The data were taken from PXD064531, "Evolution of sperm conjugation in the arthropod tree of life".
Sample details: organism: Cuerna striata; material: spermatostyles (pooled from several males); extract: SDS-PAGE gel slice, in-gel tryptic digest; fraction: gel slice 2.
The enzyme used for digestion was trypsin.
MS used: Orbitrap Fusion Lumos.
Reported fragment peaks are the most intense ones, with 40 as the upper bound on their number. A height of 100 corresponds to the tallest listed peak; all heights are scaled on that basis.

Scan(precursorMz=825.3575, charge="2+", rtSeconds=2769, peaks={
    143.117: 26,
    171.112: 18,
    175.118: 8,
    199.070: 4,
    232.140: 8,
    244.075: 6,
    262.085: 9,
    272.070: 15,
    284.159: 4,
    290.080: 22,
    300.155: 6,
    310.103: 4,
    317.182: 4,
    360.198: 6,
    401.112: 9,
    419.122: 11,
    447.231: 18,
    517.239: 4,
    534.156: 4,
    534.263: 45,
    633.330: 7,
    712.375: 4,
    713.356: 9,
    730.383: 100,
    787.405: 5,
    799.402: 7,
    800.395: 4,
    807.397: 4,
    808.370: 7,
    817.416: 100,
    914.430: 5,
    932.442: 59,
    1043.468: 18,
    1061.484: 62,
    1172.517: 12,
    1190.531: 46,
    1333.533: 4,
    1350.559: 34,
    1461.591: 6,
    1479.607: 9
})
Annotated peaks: [(175.118, "y(1) +R"), (232.140, "y(2) +G"), (360.198, "y(3) +Q"), (447.231, "y(4) +S"), (730.383, "y(7) +P(ox)IG"), (817.416, "y(8) +S"), (932.442, "y(9) +D"), (1061.484, "y(10) +E"), (1190.531, "y(11) +E"), (1350.559, "y(12) +C(cam)"), (1479.607, "y(13) +E"), (171.112, "b(2) +GL"), (300.155, "b(3) +E"), (712.375, "y(7)-H2O"), (713.356, "y(7)-NH3"), (799.402, "y(8)-H2O"), (800.395, "y(8)-NH3"), (914.430, "y(9)-H2O"), (1043.468, "y(10)-H2O"), (1172.517, "y(11)-H2O"), (1333.533, "y(12)-NH3"), (1461.591, "y(13)-H2O"), (143.117, "a(2)"), (262.085, "int(EC(cam)-CO)"), (272.070, "int(EC(cam)-H2O)"), (284.159, "int(P(ox)IG)"), (290.080, "int(EC(cam))"), (401.112, "int(EC(cam)E-H2O)"), (419.122, "int(EC(cam)E)")]
Sequence: GLEC(cam)EEDSP(ox)IGSQGR [50%]; anything else [50%]
Measured neutral mass: 1648.700 Da